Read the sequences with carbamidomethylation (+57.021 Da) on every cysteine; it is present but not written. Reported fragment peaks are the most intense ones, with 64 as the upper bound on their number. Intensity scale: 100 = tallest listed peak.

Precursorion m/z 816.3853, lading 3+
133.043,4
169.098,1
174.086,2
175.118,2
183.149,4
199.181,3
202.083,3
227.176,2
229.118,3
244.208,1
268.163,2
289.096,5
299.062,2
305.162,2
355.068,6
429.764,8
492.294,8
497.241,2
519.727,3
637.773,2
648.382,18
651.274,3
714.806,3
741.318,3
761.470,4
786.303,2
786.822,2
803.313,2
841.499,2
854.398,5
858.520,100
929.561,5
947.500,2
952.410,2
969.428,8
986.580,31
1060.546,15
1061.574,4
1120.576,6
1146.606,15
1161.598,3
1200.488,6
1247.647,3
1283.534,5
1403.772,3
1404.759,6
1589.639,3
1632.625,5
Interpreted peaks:
imm C(cam): 133.043
int. AP: 169.098
a(2): 174.086
y(1): 175.118
b(2): 202.083
int. LD: 229.118
int. CGA: 289.096
y(2)-NH3: 305.162
y(8)++: 429.764
y(4): 492.294
y(6): 648.382
b(12)++: 651.274
b(7): 741.318
y(7): 761.470
b(15)-H2O++: 786.303
b(15)-NH3++: 786.822
y(8)-NH3: 841.499
b(8): 854.398
y(8): 858.520
y(9): 929.561
b(9)-NH3: 952.410
b(9): 969.428
y(10): 986.580
y(11): 1146.606
b(11): 1200.488
y(12): 1247.647
b(12)-H2O: 1283.534
b(15): 1589.639
Matches:
#1 NSSVSHELDCATCGAPLGVGIFR	secure
Molecular formula: C102H163N31O35S2 | Precursor error: -1.2 ppm | Explained intensity: 77% | Bonds covered: 13 of 22 | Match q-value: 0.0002 | Precursor neutral mass: 2446.134 Da | Residues whose order the peaks leave open: N1-S2, S3-E7, C10-A11, G18-V19, G20-F22

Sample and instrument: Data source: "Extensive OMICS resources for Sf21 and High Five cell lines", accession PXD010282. Organisms in this study: Spodoptera frugiperda and Trichoplusia ni. The sample: strain: High Five; material: cells; extract: tryptic peptides, high pH reversed-phase prefractionated; method: MaxQuant Andromeda peak list, HCD FTMS. Digest: trypsin. Multiply charged fragments may be listed at their singly charged m/z, since the data were charge-deconvoluted.